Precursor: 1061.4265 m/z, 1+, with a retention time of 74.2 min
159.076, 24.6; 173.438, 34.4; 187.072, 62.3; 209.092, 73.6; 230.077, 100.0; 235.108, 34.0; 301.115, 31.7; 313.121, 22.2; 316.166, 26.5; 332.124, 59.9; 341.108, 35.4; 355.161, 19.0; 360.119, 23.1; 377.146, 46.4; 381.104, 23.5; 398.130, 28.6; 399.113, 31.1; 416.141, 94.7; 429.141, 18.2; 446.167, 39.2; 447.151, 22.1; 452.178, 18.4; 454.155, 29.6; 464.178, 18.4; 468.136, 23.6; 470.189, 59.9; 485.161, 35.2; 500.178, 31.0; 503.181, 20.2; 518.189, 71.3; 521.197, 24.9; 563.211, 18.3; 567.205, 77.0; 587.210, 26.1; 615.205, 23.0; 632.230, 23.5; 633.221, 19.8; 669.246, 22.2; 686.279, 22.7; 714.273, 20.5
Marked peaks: y2 at 313.121, b2 at 187.072, b3 at 301.115, b4 at 416.141, b5 at 563.211, b4-18 at 398.130, b4-17 at 399.113, b6-18 at 632.230, b6-17 at 633.221, a2 at 159.076, int(NDF) at 377.146, int(NDFS) at 464.178
Leading candidate: GENDFSVMY
Conf.: 0.99
Formula: C46H64N10O17S
Calculated mass: 1060.4172 Da
Precursor mass error: +1.9 ppm
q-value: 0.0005
Protein's organism: Homo sapiens
Observed mass: 1060.419 Da

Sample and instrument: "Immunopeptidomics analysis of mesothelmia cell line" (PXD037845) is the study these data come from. Sample species: Homo sapiens. Digestion: none; peptides measured without protease treatment. The peptides were measured on Orbitrap Fusion.